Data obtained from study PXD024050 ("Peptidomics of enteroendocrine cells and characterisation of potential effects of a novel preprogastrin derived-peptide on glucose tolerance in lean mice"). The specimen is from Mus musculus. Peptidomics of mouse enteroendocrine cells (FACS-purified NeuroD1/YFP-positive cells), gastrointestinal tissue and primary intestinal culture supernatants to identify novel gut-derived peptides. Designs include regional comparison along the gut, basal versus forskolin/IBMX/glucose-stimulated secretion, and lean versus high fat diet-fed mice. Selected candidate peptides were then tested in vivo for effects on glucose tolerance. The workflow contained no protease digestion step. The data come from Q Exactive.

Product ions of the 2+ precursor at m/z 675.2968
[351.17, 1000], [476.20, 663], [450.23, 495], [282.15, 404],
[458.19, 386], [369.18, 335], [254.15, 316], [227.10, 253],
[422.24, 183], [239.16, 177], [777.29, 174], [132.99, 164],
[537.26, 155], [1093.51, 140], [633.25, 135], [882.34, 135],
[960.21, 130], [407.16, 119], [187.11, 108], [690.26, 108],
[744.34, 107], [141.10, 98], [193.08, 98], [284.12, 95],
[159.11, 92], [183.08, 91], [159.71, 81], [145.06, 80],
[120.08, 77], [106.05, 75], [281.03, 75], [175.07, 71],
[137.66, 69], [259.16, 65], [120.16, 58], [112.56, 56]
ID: [Gln->pyro-Glu]-QAVSVSFGDPEGSS
Match confidence: 99%
Mods: cyclisation to pyroglutamate on the N-terminus
Monoisotopic mass: 1348.5783 Da
Error: +0.6 ppm
Backbone bonds with an ion: 7 of 13
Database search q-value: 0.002
Measured neutral mass: 1348.579 Da
Residues whose order the peaks leave open: Q1-A2, S6-D9, P10-G12
Assigned peaks:
106.05 → y1
120.08 → imm. F
145.06 → int. GS
159.11 → int. VS-CO
175.07 → y2-H2O
183.08 → b2
187.11 → int. VS
193.08 → y2
227.10 → int. PE
254.15 → a3
282.15 → b3
284.12 → int. PEG
351.17 → b4-H2O
369.18 → b4
407.16 → int. SFGD
450.23 → b5-H2O
458.19 → y5-H2O
476.20 → y5
537.26 → b6-H2O
882.34 → y9